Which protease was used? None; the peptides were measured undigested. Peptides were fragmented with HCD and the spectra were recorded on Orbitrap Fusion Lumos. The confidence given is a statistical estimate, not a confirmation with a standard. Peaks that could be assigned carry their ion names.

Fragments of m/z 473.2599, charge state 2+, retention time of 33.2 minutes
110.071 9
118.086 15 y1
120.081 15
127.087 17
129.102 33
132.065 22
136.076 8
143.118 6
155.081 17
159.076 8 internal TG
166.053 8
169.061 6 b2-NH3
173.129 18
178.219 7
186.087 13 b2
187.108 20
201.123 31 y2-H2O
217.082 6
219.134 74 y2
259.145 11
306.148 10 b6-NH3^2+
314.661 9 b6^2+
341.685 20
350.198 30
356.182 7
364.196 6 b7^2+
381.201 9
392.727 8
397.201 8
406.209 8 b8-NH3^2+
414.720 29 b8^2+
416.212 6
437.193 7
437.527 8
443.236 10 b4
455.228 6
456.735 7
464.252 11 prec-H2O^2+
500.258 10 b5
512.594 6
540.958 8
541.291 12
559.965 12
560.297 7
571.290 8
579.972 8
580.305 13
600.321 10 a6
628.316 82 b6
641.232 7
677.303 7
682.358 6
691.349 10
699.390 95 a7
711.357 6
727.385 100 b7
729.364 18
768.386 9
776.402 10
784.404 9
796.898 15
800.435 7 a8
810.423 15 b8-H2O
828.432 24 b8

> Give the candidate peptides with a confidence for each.
GQRTGQVTV
Probability: 0.99

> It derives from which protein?
Protein Shroom1 (SHROOM1, Q2M3G4), residues 427 to 435.

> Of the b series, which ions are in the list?
b2, b4, b5, b6, b7 and b8.

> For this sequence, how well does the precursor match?
The error is +1.4 ppm, given a calculated m/z of 473.2592.